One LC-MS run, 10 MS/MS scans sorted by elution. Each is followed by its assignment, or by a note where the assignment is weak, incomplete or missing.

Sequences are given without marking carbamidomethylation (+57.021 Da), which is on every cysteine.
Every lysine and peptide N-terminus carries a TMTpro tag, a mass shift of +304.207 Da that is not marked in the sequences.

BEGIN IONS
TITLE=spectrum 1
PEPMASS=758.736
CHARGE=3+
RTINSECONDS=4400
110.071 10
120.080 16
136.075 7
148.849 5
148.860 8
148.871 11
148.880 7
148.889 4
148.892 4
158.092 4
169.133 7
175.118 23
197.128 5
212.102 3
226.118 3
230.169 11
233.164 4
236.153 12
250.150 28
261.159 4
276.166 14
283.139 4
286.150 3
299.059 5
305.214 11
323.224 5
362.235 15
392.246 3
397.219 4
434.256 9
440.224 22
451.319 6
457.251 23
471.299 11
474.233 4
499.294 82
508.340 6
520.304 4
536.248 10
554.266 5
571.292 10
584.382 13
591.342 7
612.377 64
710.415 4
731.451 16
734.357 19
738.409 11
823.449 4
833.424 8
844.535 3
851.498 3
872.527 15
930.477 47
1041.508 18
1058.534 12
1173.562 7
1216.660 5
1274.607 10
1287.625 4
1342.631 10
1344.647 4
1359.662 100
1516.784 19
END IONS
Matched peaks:
| m/z | ion |
|---|---|
| 175.118 | y1 |
| 457.251 | y4 |
| 571.292 | y5 |
| 286.150 | y5 2+ |
| 734.357 | y6 |
| 362.235 | b1 |
| 499.294 | b2 |
| 250.150 | b2 2+ |
| 612.377 | b3 |
| 158.092 | y1-NH3 |
| 440.224 | y4-NH3 |
| 554.266 | y5-NH3 |
| 471.299 | a2 |
| 584.382 | a3 |
| 212.102 | internal NP |
| 226.118 | internal QP |
| 233.164 | internal IF-CO |
| 261.159 | internal IF |
| 283.139 | internal PGQ |
| 110.071 | immonium H |
| 120.080 | immonium F |
| 136.075 | immonium Y |
| 305.214 | whole tag |
Proposed peptide: GHIFVQTDQPIYNPGQR
Posterior probability: 0.90
Calculated mass: 2273.1878 Da | Residues the ladder does not order: F4-I11, P14-Q16

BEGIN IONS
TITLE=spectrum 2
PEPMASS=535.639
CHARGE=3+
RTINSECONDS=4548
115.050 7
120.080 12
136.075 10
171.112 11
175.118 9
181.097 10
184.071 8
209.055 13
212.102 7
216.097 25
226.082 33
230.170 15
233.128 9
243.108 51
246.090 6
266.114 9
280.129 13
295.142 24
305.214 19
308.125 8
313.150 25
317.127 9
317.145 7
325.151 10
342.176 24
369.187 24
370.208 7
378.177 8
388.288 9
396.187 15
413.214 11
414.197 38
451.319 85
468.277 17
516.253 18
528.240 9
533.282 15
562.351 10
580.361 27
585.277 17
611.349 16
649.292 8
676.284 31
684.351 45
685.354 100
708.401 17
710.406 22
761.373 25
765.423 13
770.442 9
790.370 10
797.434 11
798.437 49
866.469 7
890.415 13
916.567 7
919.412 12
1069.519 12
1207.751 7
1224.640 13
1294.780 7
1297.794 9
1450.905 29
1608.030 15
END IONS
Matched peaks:
| m/z | ion |
|---|---|
| 451.319 | y1 |
| 580.361 | y2 |
| 468.277 | b1 |
| 684.351 | b3 |
| 797.434 | b4 |
| 562.351 | y2-H2O |
| 136.075 | immonium Y |
| 305.214 | whole tag |
Proposed peptide: YTDLVEEK
Posterior probability: 0.98
Calculated mass: 1603.8954 Da | Residues the ladder does not order: T2-D3, V5-E6

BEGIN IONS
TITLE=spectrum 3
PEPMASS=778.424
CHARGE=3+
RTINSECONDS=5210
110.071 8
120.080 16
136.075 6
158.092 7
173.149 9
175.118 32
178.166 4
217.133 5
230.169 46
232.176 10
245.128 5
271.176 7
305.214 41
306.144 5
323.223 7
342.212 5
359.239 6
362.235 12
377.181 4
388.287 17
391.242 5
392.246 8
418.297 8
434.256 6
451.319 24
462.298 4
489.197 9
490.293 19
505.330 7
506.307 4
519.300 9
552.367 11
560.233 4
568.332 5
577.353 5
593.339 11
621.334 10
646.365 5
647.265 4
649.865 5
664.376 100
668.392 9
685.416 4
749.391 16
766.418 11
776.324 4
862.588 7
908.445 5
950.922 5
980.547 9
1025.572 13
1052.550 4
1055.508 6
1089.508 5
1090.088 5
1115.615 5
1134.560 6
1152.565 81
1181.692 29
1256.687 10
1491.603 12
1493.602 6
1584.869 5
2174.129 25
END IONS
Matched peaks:
| m/z | ion |
|---|---|
| 175.118 | y1 |
| 359.239 | y3 |
| 506.307 | y4 |
| 593.339 | y5 |
| 664.376 | y6 |
| 908.445 | y8 |
| 1055.508 | y9 |
| 1152.565 | y10 |
| 1584.869 | y11 |
| 362.235 | b1 |
| 490.293 | b2 |
| 621.334 | b3 |
| 749.391 | b4 |
| 1181.692 | b5 |
| 158.092 | y1-NH3 |
| 271.176 | y2-NH3 |
| 342.212 | y3-NH3 |
| 646.365 | y6-H2O |
| 1134.560 | y10-H2O |
| 462.298 | a2 |
| 217.133 | internal PF-CO |
| 245.128 | internal PF |
| 306.144 | internal ASF |
| 377.181 | internal ASFA |
| 489.197 | internal PFED |
| 560.233 | internal PFEDA |
| 647.265 | internal PFEDAS |
| 120.080 | immonium F |
| 305.214 | whole tag |
Proposed peptide: GQMQKPFEDASFALR
Posterior probability: 0.99
Calculated mass: 2332.2495 Da | Residues the ladder does not order: E8-D9, A13-L14

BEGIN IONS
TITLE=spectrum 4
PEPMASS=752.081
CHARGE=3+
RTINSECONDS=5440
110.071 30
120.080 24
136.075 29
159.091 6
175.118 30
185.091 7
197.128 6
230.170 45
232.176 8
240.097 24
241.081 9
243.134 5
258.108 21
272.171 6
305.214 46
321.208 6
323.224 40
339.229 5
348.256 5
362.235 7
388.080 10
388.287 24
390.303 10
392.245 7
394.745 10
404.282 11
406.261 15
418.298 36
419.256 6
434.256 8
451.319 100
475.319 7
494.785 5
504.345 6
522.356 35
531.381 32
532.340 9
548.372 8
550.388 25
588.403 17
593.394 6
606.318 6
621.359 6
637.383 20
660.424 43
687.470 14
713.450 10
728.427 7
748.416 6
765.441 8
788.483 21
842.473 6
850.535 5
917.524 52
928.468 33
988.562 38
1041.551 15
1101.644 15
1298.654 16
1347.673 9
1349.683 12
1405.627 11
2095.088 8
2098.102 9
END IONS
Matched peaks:
| m/z | ion |
|---|---|
| 451.319 | y1 |
| 522.356 | y2 |
| 637.383 | y3 |
| 765.441 | y4 |
| 418.298 | b1 |
| 531.381 | b2 |
| 660.424 | b3 |
| 788.483 | b4 |
| 917.524 | b5 |
| 988.562 | b6 |
| 1101.644 | b7 |
| 504.345 | y2-H2O |
| 748.416 | y4-NH3 |
| 390.303 | a1 |
| 305.214 | whole tag |
Proposed peptide: LLEQEALMEQQDAK
Posterior probability: 0.99
Calculated mass: 2253.2172 Da | Residues the ladder does not order: M8-Q10

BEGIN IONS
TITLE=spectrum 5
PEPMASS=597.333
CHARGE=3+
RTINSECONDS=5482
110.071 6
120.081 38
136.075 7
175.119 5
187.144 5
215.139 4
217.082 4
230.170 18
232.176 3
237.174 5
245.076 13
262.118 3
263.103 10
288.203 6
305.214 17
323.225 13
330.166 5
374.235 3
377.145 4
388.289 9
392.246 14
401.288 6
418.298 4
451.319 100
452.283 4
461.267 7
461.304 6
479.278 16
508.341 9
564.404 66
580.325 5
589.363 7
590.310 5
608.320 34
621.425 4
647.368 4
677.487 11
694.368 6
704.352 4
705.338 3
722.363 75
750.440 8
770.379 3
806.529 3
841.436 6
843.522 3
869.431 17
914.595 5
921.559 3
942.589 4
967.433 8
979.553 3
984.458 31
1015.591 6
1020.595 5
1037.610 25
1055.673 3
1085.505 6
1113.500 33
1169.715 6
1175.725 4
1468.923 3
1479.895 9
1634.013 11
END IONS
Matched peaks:
| m/z | ion |
|---|---|
| 451.319 | y1 |
| 564.404 | y2 |
| 677.487 | y3 |
| 806.529 | y4 |
| 921.559 | y5 |
| 392.246 | b1 |
| 479.278 | b2 |
| 608.320 | b3 |
| 722.363 | b4 |
| 869.431 | b5 |
| 984.458 | b6 |
| 1113.500 | b7 |
| 461.267 | b2-H2O |
| 590.310 | b3-H2O |
| 704.352 | b4-H2O |
| 705.338 | b4-NH3 |
| 967.433 | b6-NH3 |
| 580.325 | a3 |
| 694.368 | a4 |
| 841.436 | a5 |
| 1085.505 | a7 |
| 217.082 | internal SE |
| 245.076 | internal DE |
| 262.118 | internal NF |
| 263.103 | internal FD |
| 377.145 | internal NFD |
| 120.081 | immonium F |
| 305.214 | whole tag |
Proposed peptide: SSENFDELLK
Posterior probability: 0.99
Calculated mass: 1788.9755 Da | Residues the ladder does not order: none

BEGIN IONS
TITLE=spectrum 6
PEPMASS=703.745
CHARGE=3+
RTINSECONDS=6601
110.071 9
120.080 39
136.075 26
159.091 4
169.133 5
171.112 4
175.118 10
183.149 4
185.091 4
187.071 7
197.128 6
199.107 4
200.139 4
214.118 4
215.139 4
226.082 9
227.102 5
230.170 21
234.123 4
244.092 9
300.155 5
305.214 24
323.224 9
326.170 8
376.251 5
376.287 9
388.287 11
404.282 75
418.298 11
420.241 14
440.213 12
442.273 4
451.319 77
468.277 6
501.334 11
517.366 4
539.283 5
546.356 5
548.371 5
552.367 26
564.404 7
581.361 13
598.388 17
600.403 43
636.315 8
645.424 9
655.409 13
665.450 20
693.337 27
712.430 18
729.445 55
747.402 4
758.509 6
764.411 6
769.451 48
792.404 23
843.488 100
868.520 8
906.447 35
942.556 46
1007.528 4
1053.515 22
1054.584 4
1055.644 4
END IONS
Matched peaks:
| m/z | ion |
|---|---|
| 451.319 | y1 |
| 598.388 | y2 |
| 655.409 | y3 |
| 712.430 | y4 |
| 769.451 | y5 |
| 868.520 | y6 |
| 1054.584 | y8 |
| 404.282 | b1 |
| 501.334 | b2 |
| 600.403 | b3 |
| 729.445 | b4 |
| 843.488 | b5 |
| 942.556 | b6 |
| 1055.644 | b7 |
| 581.361 | y2-NH3 |
| 376.287 | a1 |
| 169.133 | internal PV-CO |
| 171.112 | internal LG |
| 187.071 | internal GE |
| 197.128 | internal PV |
| 214.118 | internal NV |
| 226.082 | internal EN-H2O |
| 244.092 | internal EN |
| 300.155 | internal LGE |
| 326.170 | internal PVE |
| 440.213 | internal PVEN |
| 539.283 | internal PVENV |
| 120.080 | immonium F |
| 305.214 | whole tag |
Proposed peptide: VPVENVLGEVGGGFK
Posterior probability: 0.99
Calculated mass: 2108.2127 Da | Residues the ladder does not order: G8-E9

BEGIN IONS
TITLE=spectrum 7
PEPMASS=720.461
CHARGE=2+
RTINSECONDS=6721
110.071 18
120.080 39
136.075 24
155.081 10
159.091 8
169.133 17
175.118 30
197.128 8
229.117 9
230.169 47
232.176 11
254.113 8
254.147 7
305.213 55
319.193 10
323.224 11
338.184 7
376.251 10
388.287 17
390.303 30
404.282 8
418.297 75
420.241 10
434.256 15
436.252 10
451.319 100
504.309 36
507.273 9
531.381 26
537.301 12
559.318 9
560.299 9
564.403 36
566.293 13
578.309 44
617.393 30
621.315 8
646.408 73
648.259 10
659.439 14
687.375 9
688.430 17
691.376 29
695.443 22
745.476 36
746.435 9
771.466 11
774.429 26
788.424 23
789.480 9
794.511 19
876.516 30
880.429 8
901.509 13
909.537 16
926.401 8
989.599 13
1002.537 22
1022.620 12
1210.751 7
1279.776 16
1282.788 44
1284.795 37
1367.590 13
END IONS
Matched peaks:
| m/z | ion |
|---|---|
| 451.319 | y1 |
| 564.403 | y2 |
| 695.443 | y3 |
| 794.511 | y4 |
| 909.537 | y5 |
| 1022.620 | y6 |
| 418.297 | b1 |
| 531.381 | b2 |
| 646.408 | b3 |
| 745.476 | b4 |
| 876.516 | b5 |
| 989.599 | b6 |
| 390.303 | a1 |
| 305.213 | whole tag |
Proposed peptide: ILDVMLK
Posterior probability: 0.99
Calculated mass: 1438.9079 Da | Residues the ladder does not order: none

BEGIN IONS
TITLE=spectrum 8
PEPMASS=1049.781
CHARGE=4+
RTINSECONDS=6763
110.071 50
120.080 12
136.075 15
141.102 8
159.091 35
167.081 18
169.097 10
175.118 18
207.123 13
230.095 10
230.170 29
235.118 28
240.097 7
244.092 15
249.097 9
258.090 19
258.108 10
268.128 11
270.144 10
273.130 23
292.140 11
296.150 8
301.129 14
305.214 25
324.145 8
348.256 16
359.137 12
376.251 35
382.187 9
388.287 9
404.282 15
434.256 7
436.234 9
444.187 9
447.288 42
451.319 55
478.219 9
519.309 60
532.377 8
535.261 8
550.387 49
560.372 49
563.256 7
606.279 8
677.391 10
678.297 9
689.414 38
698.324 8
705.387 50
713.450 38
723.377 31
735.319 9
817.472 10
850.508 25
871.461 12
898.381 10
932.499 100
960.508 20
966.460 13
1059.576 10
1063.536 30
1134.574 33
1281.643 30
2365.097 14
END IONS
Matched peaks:
| m/z | ion |
|---|---|
| 451.319 | y1 |
| 550.387 | y2 |
| 713.450 | y3 |
| 850.508 | y4 |
| 376.251 | b1 |
| 447.288 | b2 |
| 560.372 | b3 |
| 689.414 | b4 |
| 817.472 | b5 |
| 932.499 | b6 |
| 1063.536 | b7 |
| 1134.574 | b8 |
| 1281.643 | b9 |
| 2365.097 | b17 |
| 348.256 | a1 |
| 532.377 | a3 |
| 141.102 | internal PA-CO |
| 169.097 | internal PA |
| 207.123 | internal PH-CO |
| 230.095 | internal PC-CO |
| 235.118 | internal PH |
| 240.097 | internal EQ-H2O |
| 244.092 | internal QD |
| 258.090 | internal PC |
| 258.108 | internal EQ |
| 270.144 | internal TPA |
| 292.140 | internal GPH |
| 296.150 | internal HW-CO |
| 301.129 | internal HY |
| 324.145 | internal HW |
| 359.137 | internal PCT |
| 444.187 | internal WQE |
| 478.219 | internal GPHW |
| 535.261 | internal PATQH |
| 678.297 | internal PHWQE |
| 698.324 | internal PATQHY |
| 110.071 | immonium H |
| 120.080 | immonium F |
| 136.075 | immonium Y |
| 159.091 | immonium W |
| 305.214 | whole tag |
Proposed peptide: AALEQDMAFWYGPHWQEIIPCTPATQHYVK
Posterior probability: 0.90
Calculated mass: 4195.0945 Da | Residues the ladder does not order: W10-E17, I18-Q26

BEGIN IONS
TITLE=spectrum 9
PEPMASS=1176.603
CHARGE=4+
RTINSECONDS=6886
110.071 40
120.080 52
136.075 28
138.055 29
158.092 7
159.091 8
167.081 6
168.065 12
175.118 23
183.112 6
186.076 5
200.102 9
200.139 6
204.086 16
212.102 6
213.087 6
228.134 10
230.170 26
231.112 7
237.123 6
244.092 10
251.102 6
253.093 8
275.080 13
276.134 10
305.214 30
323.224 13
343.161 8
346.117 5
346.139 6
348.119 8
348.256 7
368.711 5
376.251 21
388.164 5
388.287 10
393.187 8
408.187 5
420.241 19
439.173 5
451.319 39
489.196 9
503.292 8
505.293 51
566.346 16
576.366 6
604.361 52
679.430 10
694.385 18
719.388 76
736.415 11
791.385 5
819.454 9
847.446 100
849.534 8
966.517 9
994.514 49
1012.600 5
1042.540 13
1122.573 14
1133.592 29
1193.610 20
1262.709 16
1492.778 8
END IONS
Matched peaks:
| m/z | ion |
|---|---|
| 451.319 | y1 |
| 566.346 | y2 |
| 679.430 | y3 |
| 849.534 | y5 |
| 1012.600 | y6 |
| 376.251 | b1 |
| 505.293 | b2 |
| 604.361 | b3 |
| 719.388 | b4 |
| 847.446 | b5 |
| 994.514 | b6 |
| 1122.573 | b7 |
| 1193.610 | b8 |
| 348.256 | a1 |
| 576.366 | a3 |
| 819.454 | a5 |
| 966.517 | a6 |
| 200.102 | internal QA |
| 200.139 | internal NL-CO |
| 213.087 | internal PD |
| 228.134 | internal NL |
| 244.092 | internal DQ |
| 275.080 | internal CN |
| 276.134 | internal QF |
| 343.161 | internal VDQ |
| 346.117 | internal ACN |
| 388.164 | internal CNL |
| 393.187 | internal PSHA |
| 110.071 | immonium H |
| 120.080 | immonium F |
| 136.075 | immonium Y |
| 305.214 | whole tag |
Proposed peptide: AEVDQFQACNLAQMPSHAVM(ox)VRPDTNIFTVYGLLDK
Posterior probability: 0.45
Close rivals: AEVDQFQACNLAQM(ox)PSHAVMVRPDTNIFTVYGLLDK (confidence 0.40)
Positional isomers that this scan does not fully resolve.

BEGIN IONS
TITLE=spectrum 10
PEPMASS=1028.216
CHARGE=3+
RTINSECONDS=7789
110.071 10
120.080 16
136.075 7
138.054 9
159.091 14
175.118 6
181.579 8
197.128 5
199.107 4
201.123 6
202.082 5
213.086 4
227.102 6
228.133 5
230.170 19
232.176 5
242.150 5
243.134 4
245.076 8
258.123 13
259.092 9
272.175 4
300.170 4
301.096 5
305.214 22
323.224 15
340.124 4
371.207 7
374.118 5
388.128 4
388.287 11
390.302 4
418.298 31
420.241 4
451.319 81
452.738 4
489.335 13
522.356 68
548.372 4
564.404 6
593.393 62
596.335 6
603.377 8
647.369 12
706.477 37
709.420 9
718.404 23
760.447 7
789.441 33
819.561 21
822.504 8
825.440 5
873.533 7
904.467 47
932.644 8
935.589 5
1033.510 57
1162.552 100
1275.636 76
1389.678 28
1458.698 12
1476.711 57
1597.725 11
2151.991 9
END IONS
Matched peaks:
| m/z | ion |
|---|---|
| 451.319 | y1 |
| 522.356 | y2 |
| 593.393 | y3 |
| 706.477 | y4 |
| 819.561 | y5 |
| 932.644 | y6 |
| 418.298 | b1 |
| 489.335 | b2 |
| 603.377 | b3 |
| 718.404 | b4 |
| 789.441 | b5 |
| 904.467 | b6 |
| 1033.510 | b7 |
| 1162.552 | b8 |
| 1275.636 | b9 |
| 1389.678 | b10 |
| 1476.711 | b11 |
| 1458.698 | b11-H2O |
| 390.302 | a1 |
| 202.082 | internal NS |
| 228.133 | internal LN |
| 242.150 | internal AVA |
| 243.134 | internal EL |
| 245.076 | internal DE |
| 258.123 | internal AW |
| 259.092 | internal EE |
| 272.175 | internal WL-CO |
| 300.170 | internal WL |
| 371.207 | internal AWL |
| 374.118 | internal DEE |
| 159.091 | immonium W |
| 305.214 | whole tag |
Proposed peptide: LANDADEELNSCSAVAWLILAAK
Posterior probability: 0.99
Calculated mass: 3081.6302 Da | Residues the ladder does not order: C12-W17

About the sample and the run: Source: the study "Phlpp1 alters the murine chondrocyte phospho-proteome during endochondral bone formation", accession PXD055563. Taxonomy: Mus musculus. Sample conditions: material: chondrocytes; extract: total protein (unenriched); fraction: 10. The digest was prepared with trypsin. The instrument was Orbitrap Fusion Lumos.